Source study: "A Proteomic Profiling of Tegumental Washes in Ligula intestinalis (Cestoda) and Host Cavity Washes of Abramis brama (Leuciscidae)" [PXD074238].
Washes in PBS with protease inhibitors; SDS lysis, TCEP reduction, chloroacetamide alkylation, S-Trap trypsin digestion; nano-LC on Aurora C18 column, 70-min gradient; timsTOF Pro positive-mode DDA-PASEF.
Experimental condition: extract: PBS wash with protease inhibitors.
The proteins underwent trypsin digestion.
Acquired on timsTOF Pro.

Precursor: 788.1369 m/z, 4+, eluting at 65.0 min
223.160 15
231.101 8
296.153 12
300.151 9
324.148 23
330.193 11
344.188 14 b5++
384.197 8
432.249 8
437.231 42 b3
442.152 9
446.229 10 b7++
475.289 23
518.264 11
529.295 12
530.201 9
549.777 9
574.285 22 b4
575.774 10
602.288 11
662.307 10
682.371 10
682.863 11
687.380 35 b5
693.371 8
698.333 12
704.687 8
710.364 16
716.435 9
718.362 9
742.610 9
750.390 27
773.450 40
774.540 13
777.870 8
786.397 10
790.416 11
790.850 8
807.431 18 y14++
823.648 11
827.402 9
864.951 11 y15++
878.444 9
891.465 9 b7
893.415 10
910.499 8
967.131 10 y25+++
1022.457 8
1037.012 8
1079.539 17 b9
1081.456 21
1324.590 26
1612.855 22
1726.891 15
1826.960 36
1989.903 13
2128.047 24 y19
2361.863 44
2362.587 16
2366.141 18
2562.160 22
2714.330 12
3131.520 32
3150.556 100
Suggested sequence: IHWHLFGMGNEVDIHSAFFHGQILTDK
Probability correct: 90%
Cleavages seen: 9 of 26; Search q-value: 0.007; Measured neutral mass: 3148.518 Da; Residues whose order the peaks leave open: I1-H2, F6-G7, N10-V12, I14-K27